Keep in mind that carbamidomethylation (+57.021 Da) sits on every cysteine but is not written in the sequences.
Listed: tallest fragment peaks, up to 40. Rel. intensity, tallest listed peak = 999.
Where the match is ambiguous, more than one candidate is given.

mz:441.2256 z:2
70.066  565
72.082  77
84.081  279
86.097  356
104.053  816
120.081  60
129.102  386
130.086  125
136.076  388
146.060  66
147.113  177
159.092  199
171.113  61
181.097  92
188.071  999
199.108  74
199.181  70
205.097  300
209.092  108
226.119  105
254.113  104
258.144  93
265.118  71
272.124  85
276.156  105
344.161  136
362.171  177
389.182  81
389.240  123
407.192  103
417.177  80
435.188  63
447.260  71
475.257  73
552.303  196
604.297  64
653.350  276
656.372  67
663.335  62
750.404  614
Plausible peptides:
1) MPTYLEK	99%
PTMs: none; Mass error: +0.2 ppm; Share of listed intensity explained: 66%; Backbone bonds with an ion: 6 of 6; Order not fixed by the main ion series: none
Peak assignments:
70.066  imm. P
84.081  imm. K-NH3
86.097  imm. L/I
104.053  imm. M
129.102  y(1)-H2O
130.086  y(1)-NH3
136.076  imm. Y
147.113  y(1)
171.113  int. PT-CO
181.097  int. PT-H2O
199.108  int. PT
258.144  y(2)-H2O
265.118  int. TY
276.156  y(2)
344.161  int. PTY-H2O
362.171  int. PTY
389.240  y(3)
475.257  int. PTYL
552.303  y(4)
604.297  int. PTYLE
653.350  y(5)
750.404  y(6)

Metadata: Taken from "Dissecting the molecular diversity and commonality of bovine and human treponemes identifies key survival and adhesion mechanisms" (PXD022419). Sample conditions: organism: Treponema phagedenis; material: cell pellet. Proteins were digested with trypsin. The data come from Q Exactive.